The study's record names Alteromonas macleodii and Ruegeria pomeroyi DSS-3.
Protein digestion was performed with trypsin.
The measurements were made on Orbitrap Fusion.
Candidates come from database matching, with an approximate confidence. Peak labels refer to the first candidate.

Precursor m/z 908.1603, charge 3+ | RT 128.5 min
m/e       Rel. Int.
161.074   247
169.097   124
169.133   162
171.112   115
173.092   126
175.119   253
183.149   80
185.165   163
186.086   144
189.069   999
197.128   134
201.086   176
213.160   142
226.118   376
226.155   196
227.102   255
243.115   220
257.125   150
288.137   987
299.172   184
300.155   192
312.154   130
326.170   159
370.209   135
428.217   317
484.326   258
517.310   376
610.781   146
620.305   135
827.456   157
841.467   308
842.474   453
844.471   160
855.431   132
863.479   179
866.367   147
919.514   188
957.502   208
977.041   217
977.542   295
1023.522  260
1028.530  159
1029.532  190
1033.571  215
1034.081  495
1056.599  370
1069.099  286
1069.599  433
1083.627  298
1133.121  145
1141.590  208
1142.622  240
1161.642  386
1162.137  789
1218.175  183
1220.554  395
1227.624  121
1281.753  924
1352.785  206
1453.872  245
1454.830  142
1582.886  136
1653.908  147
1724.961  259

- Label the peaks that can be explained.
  {"161.074": "a2", "175.119": "y1", "189.069": "b2", "257.125": "int(GQA)", "288.137": "b3", "299.172": "int(LGQ)", "300.155": "int(ALD)", "370.209": "int(LGQA)", "517.310": "y4", "827.456": "y15++", "919.514": "y17++", "977.041": "y18++", "977.542": "y18++ 13C", "1033.571": "y19++", "1034.081": "y19++ 13C", "1056.599": "y9", "1069.099": "y20++", "1069.599": "y20++ 13C", "1133.121": "y21++", "1161.642": "y22++", "1162.137": "y22++ 13C", "1218.175": "y23++", "1281.753": "y11", "1352.785": "y12", "1582.886": "y14", "1653.908": "y15", "1724.961": "y16"}

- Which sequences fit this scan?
  1) GMVLGQALDIAAETAPKPLTLDQITR	99%

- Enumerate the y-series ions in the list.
  y1, y4, y9, y11, y12, y14, y15, y16, y17, y18, y19, y20, y21, y22 and y23.

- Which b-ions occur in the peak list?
  b2 and b3.

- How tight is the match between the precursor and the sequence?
  The calculated m/z is 908.1651, so the error is -5.3 ppm.

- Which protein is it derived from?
  Geranylgeranyl diphosphate synthase (ispA, Q5LX41, Ruegeria pomeroyi), residues 147 to 172.